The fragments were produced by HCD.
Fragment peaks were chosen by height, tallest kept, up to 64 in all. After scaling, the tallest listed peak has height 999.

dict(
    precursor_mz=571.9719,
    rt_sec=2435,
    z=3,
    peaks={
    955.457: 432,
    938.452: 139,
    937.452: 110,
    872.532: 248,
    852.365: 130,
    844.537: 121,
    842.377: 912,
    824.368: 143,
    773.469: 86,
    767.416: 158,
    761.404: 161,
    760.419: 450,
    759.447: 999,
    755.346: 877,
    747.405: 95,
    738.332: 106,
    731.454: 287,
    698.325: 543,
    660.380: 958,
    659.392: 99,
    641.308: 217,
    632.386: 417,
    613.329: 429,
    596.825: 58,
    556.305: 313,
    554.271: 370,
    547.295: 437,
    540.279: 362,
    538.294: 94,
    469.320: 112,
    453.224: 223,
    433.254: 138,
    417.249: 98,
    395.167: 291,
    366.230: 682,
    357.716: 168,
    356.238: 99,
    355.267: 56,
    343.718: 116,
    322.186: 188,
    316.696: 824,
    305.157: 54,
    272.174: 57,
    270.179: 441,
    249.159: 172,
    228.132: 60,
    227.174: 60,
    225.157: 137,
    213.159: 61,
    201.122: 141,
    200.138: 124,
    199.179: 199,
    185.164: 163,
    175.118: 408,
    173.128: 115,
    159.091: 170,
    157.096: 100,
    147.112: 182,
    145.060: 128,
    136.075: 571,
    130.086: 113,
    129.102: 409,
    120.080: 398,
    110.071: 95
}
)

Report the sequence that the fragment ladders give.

Charge 3+ and m/z 571.9719 put the neutral mass of the precursor at 1712.894 Da.

y ions: C-terminus first, starting mass water plus a proton (19.018):
y1 175.118: +156.100 = R
y2 322.186: +147.068 = F
y3 453.224: +131.038 = M
y4 554.271: +101.047 = T
y5 641.308: +87.037 = S
y6 698.325: +57.017 = G
y7 755.346: +57.021 = G
y8 842.377: +87.031 = S
y9 955.457: +113.080 = L/I
Subtract the last y ion from the whole peptide (MH+): 758.44 = unidentified residues

b series from the N-terminal end, starting value H+ (1.007):
b 759.447: +758.440 = unidentified residues
b 872.532: +113.085 = L/I

From these steps alone: [758.440]LSGGSTMFR. Any L could be I.

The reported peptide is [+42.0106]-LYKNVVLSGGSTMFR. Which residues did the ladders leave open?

758.440: [+42.0106]-LYKNVV, 758.433 by calculation
Calculated mass 1712.892 Da; observed 1712.894 Da.

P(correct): 0.90
Assigned peaks: imm(F) at 120.080; imm(Y) at 136.075; internal-SG at 145.060; internal-LS-CO at 173.128; y1+ at 175.118; internal-VL-CO at 185.164; internal-LS at 201.122; internal-VL at 213.159; y2-NH3+ at 305.157; y2+ at 322.186; y3+ at 453.224; y4+ at 554.271; y5+ at 641.308; y6+ at 698.325; y7-NH3+ at 738.332; y7+ at 755.346; b6+ at 759.447; y8-H2O+ at 824.368; y8+ at 842.377; b7+ at 872.532; y9-H2O+ at 937.452; y9+ at 955.457